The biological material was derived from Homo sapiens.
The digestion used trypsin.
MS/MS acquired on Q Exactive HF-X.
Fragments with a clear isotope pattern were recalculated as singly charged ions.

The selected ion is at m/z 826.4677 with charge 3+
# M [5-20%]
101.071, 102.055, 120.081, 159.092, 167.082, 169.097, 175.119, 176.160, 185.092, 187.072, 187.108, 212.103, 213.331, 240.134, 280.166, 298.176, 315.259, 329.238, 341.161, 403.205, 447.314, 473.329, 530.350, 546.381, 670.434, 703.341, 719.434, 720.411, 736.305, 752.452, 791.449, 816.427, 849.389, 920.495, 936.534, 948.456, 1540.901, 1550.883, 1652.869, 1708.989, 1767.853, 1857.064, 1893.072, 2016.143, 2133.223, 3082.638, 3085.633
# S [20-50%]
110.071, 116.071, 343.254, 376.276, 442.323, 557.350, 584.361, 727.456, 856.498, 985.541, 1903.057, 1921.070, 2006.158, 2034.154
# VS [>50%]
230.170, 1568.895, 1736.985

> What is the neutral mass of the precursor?
Evaluating 3 × (m/z − 1.00728) gives 2476.381 Da.

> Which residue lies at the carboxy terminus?
P = proline.

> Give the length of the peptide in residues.
Residue count: 20.

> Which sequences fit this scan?
(tmt)-IVDLGEEPEK(tmt)PAPSLVGTAP - very strong, 99%

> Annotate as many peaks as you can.
y1 116.071 | y2 187.108 | b1 343.254 | b2 442.323 | b3 557.350 | b4 670.434 | b5 727.456 | b6 856.498 | b7 985.541 | b10 1568.895 | b12 1736.985 | b14 1921.070 | b15 2034.154 | b16 2133.223 | y2-H2O 169.097 | b10-H2O 1550.883 | b14-H2O 1903.057 | b15-H2O 2016.143 | a1 315.259 | a10 1540.901 | a12 1708.989 | a14 1893.072 | a15 2006.158 | internal PS-H2O 167.082 | internal PS 185.092 | internal GE 187.072 | internal PSL-H2O 280.166 | internal PSL 298.176 | internal PEK(tmt) 584.361 | internal PEK(tmt)PA 752.452 | imm E 102.055 | tag ion 230.170

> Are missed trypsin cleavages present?
Zero missed sites.

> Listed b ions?
b1, b2, b3, b4, b5, b6, b7, b10, b12, b14, b15 and b16.